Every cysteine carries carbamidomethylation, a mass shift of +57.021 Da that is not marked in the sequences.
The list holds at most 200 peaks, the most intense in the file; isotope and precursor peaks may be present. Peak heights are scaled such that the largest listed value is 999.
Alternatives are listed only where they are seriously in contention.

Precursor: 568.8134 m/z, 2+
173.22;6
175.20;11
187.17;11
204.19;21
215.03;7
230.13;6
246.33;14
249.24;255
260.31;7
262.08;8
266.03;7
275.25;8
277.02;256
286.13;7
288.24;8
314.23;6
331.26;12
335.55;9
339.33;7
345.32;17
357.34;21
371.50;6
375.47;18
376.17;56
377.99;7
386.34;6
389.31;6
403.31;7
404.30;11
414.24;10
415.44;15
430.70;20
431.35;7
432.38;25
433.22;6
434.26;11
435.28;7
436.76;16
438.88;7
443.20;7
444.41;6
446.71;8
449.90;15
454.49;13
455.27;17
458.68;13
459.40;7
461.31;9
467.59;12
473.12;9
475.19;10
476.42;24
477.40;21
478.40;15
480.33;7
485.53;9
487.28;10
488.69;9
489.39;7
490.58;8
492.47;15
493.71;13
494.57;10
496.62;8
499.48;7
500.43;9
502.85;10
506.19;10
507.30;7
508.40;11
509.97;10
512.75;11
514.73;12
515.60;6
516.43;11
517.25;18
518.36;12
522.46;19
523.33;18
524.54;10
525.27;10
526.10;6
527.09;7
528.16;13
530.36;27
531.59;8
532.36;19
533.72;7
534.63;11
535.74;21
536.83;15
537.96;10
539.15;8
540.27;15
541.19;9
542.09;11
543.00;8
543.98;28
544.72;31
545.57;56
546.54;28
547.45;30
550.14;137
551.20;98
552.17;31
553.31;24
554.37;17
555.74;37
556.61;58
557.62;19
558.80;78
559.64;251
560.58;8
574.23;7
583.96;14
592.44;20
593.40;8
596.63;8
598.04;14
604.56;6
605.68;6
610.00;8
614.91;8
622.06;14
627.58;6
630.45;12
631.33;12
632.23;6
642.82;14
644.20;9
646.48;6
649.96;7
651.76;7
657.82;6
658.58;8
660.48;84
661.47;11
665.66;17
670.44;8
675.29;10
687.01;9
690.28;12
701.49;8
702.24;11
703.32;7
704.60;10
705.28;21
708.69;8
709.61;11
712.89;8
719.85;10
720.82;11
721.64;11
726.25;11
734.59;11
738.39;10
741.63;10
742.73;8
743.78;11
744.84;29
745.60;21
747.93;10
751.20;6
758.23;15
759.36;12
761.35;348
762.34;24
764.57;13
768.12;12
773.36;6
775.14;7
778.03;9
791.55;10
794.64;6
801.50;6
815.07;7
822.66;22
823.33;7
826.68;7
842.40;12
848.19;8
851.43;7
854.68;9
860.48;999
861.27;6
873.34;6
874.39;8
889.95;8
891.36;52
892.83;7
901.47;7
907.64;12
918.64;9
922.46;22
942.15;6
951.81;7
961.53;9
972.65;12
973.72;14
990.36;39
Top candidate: YIVTDLGEVK (0.99)
Calculated monoisotopic mass: 1135.6125 Da
Share of listed intensity explained: 49%
Bond coverage: 6 of 9
Measured neutral mass: 1135.612 Da
Labelled peaks: a2 249.24; b2 277.02; b3 376.17; y8²⁺ 430.70; y4 432.38; y4 M+1 433.22; precursor-H2O²⁺ 559.64; y6 660.48; y6 M+1 661.47; b6 705.28; y7 761.35; y8 860.48; b8 891.36; b9 990.36

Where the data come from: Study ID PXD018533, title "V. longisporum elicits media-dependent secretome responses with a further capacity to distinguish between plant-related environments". The sample is from Verticillium longisporum. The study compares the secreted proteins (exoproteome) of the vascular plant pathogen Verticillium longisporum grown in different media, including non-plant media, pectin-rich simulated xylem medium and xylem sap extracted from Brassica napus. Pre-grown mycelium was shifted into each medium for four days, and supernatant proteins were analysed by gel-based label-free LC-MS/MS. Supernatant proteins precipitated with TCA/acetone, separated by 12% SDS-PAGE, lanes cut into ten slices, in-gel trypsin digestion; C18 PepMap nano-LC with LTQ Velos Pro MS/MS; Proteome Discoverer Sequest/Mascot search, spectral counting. Recorded for this sample: strain: Vl43; material: culture supernatant (exoproteome); medium: simulated xylem medium; time: 4 days in test medium after 4 days pre-culture. Digest: trypsin. Fragmentation: CID; instrument: LTQ Orbitrap Velos. Low-resolution MS/MS; allow 0.5 m/z on fragment masses.